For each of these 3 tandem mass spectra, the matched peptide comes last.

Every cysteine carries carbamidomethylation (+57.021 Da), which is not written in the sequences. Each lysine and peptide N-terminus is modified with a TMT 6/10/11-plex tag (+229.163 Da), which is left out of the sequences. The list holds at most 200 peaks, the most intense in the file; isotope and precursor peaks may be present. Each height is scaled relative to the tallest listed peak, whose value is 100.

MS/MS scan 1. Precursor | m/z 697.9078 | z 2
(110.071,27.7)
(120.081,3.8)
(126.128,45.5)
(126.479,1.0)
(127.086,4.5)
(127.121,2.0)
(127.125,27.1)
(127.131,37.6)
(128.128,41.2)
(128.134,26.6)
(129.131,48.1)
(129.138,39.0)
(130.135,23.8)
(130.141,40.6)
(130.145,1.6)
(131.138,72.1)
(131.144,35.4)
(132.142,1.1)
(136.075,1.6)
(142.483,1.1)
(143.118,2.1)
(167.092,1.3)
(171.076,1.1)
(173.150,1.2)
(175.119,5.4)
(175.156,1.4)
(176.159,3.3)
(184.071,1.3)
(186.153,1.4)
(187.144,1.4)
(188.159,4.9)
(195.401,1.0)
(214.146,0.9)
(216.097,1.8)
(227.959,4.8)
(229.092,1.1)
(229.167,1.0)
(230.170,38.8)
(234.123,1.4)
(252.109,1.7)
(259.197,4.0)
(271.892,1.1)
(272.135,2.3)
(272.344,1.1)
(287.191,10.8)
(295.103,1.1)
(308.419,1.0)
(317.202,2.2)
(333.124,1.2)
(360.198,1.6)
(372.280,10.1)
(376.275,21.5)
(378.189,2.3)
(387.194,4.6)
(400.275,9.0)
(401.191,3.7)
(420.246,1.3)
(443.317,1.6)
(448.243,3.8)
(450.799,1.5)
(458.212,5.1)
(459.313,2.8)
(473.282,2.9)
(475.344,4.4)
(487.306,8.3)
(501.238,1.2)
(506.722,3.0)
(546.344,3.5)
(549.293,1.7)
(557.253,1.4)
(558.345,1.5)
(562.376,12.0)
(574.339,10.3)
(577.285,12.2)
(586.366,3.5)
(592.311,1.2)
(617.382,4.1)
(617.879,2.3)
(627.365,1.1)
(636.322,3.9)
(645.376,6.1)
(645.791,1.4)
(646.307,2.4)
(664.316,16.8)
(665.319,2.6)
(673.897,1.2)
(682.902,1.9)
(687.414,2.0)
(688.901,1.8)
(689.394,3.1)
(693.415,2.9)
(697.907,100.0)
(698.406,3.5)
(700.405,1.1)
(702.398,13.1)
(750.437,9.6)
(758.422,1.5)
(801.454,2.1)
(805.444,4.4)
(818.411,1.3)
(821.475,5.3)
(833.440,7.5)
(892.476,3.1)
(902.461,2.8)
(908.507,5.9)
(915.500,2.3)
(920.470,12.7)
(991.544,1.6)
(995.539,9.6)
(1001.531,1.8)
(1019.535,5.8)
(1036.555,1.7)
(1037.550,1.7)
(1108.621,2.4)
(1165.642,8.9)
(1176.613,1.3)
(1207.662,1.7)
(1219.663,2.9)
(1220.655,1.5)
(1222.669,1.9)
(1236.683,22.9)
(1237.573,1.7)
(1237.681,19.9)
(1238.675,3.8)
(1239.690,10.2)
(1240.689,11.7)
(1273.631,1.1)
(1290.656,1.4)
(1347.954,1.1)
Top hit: GLSSAGMSVK
Conf.: 99%
Not ruled out: -
Modified residues: only the fixed ones
Calculated mass: 1393.8005 Da
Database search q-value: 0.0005
Specificity: one end was not made by the enzyme
Ions assigned:
  126.13 reporter
  127.12 reporter
  127.13 reporter
  127.13 reporter
  128.13 reporter
  128.13 reporter
  129.13 reporter
  129.14 reporter
  130.14 reporter
  130.14 reporter
  130.15 reporter
  131.14 reporter
  131.14 reporter
  132.14 reporter 13C
  216.10 internal SAG
  230.17 whole tag
  259.20 a1
  287.19 b1
  372.28 a2
  376.28 y1
  400.28 b2
  459.31 a3
  475.34 y2
  487.31 b3
  546.34 a4
  562.38 y3
  574.34 b4
  617.38 a5
  627.37 b5-18
  645.38 b5
  688.90 precursor-18^2
  689.39 precursor-17^2
  693.42 y4
  697.91 precursor^2
  698.41 precursor^2 13C
  702.40 b6
  750.44 y5
  805.44 a7
  821.48 y6
  833.44 b7
  892.48 a8
  902.46 b8-18
  908.51 y7
  920.47 b8
  991.54 a9
  995.54 y8
  1001.53 b9-18
  1019.54 b9
  1108.62 y9

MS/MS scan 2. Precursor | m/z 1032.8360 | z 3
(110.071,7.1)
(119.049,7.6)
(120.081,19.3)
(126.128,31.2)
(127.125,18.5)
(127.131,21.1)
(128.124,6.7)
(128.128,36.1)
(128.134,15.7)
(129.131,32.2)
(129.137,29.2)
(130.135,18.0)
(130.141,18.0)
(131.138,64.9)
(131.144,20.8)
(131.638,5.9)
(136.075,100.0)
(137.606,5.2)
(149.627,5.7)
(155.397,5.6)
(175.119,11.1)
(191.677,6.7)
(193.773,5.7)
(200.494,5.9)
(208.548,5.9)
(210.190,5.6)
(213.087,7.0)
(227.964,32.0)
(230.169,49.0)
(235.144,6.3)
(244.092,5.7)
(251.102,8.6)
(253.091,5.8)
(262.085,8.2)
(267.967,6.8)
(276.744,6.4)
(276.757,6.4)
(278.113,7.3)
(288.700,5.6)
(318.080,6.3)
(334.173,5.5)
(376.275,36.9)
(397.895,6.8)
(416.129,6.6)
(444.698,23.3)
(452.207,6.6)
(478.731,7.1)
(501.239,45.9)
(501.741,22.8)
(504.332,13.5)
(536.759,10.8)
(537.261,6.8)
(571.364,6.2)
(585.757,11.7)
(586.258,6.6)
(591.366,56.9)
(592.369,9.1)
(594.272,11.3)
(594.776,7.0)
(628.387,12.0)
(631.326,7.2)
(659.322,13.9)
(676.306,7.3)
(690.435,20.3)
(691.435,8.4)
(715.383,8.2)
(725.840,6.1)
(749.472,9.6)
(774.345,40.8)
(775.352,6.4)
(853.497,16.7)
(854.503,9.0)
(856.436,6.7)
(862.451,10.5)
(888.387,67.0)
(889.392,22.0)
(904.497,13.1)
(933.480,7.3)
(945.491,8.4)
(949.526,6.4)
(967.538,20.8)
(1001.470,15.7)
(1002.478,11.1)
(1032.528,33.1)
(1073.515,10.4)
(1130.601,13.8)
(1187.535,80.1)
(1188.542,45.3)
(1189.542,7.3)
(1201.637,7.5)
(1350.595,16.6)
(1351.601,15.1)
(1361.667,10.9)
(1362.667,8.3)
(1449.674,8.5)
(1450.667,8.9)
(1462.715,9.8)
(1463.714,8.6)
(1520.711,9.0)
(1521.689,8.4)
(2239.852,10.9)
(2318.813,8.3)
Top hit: DANEDNLADYVAITCAYNYVSQK isolated at M+1
Conf.: 99%
Not ruled out: -
Modified residues: only the fixed ones
Calculated mass: 3094.4959 Da
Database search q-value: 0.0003
Ions assigned:
  126.13 reporter
  127.13 reporter
  127.13 reporter
  128.12 reporter
  128.13 reporter
  128.13 reporter
  129.13 reporter
  129.14 reporter
  130.14 reporter
  130.14 reporter
  131.14 reporter
  131.14 reporter
  136.08 imm. Y
  230.17 whole tag
  244.09 internal NE
  262.09 internal TC
  278.11 internal YN
  334.17 internal YVA
  376.28 y1
  504.33 y2
  591.37 y3
  592.37 y3 13C
  631.33 a4
  659.32 b4
  690.44 y4
  691.44 y4 13C
  774.35 b5
  775.35 b5 13C
  853.50 y5
  854.50 y5 13C
  888.39 b6
  889.39 b6 13C
  949.53 y6-18
  967.54 y6
  1001.47 b7
  1002.48 b7 13C
  1130.60 y7
  1187.54 b9
  1188.54 b9 13C
  1189.54 b9 13C2
  1201.64 y8
  1350.60 b10
  1351.60 b10 13C
  1361.67 y9
  1362.67 y9 13C
  1449.67 b11
  1450.67 b11 13C
  1462.72 y10
  1463.71 y10 13C
  1520.71 b12

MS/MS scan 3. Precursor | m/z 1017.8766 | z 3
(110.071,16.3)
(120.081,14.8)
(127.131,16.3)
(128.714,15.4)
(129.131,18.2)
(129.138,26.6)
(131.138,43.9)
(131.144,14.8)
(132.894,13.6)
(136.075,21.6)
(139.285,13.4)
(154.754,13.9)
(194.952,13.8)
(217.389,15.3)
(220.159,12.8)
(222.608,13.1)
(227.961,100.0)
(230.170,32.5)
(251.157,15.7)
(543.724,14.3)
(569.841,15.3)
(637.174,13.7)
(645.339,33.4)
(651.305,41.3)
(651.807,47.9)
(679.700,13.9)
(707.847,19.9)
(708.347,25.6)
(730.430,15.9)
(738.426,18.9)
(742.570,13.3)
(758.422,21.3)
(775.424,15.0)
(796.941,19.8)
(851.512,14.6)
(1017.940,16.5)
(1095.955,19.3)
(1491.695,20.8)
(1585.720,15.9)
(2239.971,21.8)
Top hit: FMHLPESDDLLLCVSNVLPQQPLR isolated at M+1
Conf.: 90%
Not ruled out: -
Modified residues: only the fixed ones
Calculated mass: 3049.5932 Da
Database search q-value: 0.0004
Ions assigned:
  110.07 imm. H
  120.08 imm. F
  127.13 reporter
  129.13 reporter
  129.14 reporter
  131.14 reporter
  131.14 reporter
  230.17 whole tag
  645.34 b3
  651.31 b9^2
  651.81 b9^2 13C
  707.85 b10^2
  708.35 b10^2 13C
  730.43 a4
  738.43 y6
  758.42 b4
  851.51 y7

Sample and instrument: The biological source of the sample is Drosophila melanogaster. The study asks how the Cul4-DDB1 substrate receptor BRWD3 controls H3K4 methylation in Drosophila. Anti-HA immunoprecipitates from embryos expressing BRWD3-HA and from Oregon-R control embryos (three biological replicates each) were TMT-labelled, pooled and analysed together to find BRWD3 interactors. Recorded for this sample: material: embryos; time: 18-24 h after egg laying; extract: anti-HA immunoprecipitation; mixed conditions: BRWD3-HA IP and Oregon-R control IP, 3 replicates each. The digest was prepared with trypsin. Instrument used: Orbitrap Fusion. Fragmentation used: HCD.